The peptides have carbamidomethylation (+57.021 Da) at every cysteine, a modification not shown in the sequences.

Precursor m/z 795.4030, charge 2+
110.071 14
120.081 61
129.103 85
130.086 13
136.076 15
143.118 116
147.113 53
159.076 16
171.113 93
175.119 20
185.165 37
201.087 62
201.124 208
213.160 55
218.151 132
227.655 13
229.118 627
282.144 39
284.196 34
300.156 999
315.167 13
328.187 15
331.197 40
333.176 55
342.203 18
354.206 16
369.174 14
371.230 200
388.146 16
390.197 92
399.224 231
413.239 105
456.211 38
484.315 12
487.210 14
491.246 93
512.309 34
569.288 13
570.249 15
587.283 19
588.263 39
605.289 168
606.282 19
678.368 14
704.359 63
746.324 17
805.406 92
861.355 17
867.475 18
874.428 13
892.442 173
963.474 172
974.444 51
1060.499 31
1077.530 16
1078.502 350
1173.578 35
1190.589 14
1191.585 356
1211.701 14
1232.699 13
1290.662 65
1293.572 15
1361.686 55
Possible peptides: {"VEAVLDASTVNTGN(+0.98)AK": 0.99}
Molecular formula: C66H112N18O27; Error: -1.9 ppm; Share of listed intensity explained: 91%; Cleavages seen: 14 of 15; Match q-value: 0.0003; Source protein: YceI-like family protein (MXAN_5877, Q1D009); Position in protein: 68-83; Species: Myxococcus xanthus; Observed mass: 1588.791 Da
Labelled peaks: y1-18 = 129.103 | y1-17 = 130.086 | AV-28 internal = 143.118 | y1 = 147.113 | AS internal = 159.076 | AV internal = 171.113 | VL-28 internal = 185.165 | EA internal = 201.087 | a2 = 201.124 | VL internal = 213.160 | y2 = 218.151 | b2 = 229.118 | b3-18 = 282.144 | AVL internal = 284.196 | b3 = 300.156 | y3-18 = 315.167 | VLD internal = 328.187 | y3 = 333.176 | a4 = 371.230 | NTGN(+0.98) internal = 388.146 | y4 = 390.197 | b4 = 399.224 | EAVL internal = 413.239 | a5 = 484.315 | y5 = 491.246 | b5 = 512.309 | y6-18 = 587.283 | y6-17 = 588.263 | y6 = 605.289 | y7 = 704.359 | y8 = 805.406 | y9-18 = 874.428 | y9 = 892.442 | y10 = 963.474 | y11-18 = 1060.499 | y11 = 1078.502 | y12-18 = 1173.578 | y12 = 1191.585 | y13 = 1290.662 | y14 = 1361.686

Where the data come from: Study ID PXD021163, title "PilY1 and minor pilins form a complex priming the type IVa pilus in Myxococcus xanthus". Organism: Myxococcus xanthus DK 1622. Conditions of this sample: strain: DK1622 derivative. Enzyme: trypsin. The instrument used was Q Exactive.